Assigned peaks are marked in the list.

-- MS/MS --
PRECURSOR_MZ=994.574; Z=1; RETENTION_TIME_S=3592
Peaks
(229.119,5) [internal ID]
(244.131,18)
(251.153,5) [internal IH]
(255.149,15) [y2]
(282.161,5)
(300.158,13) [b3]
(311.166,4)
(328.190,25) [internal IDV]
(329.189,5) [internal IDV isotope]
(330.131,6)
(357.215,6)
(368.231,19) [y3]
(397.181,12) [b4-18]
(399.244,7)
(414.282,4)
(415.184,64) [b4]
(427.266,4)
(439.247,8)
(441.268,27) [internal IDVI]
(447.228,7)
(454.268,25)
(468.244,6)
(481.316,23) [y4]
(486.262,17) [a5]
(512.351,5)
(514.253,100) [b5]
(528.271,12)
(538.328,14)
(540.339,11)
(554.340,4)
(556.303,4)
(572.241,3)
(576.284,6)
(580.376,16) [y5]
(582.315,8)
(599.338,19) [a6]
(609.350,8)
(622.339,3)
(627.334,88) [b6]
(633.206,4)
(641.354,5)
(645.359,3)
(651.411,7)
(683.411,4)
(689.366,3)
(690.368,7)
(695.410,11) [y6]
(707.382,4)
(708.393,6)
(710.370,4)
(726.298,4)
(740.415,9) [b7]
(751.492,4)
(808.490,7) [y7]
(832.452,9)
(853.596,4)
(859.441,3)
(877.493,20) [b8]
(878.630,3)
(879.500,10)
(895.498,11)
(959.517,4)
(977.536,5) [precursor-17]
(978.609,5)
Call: DAIDVIIHV
Certainty: high, 99%
Elemental formula: C45H75N11O14
Calculated monoisotopic mass: 993.5495 Da
Intensity explained: 64%
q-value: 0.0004
Protein: Thyrotropin-releasing hormone-degrading ectoenzyme (TRHDE, Q9UKU6)
Species: Homo sapiens
Measured neutral mass: 993.567 Da

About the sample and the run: Species sampled: Homo sapiens. Conditions of this sample: material: pancreatic islets; clinical group: non-diabetic donor; treatment: none (untreated); extract: HLA class I-bound peptides (W6/32 immunoprecipitation). Proteolytic digestion was not part of the sample preparation. Note that the instrument was timsTOF SCP.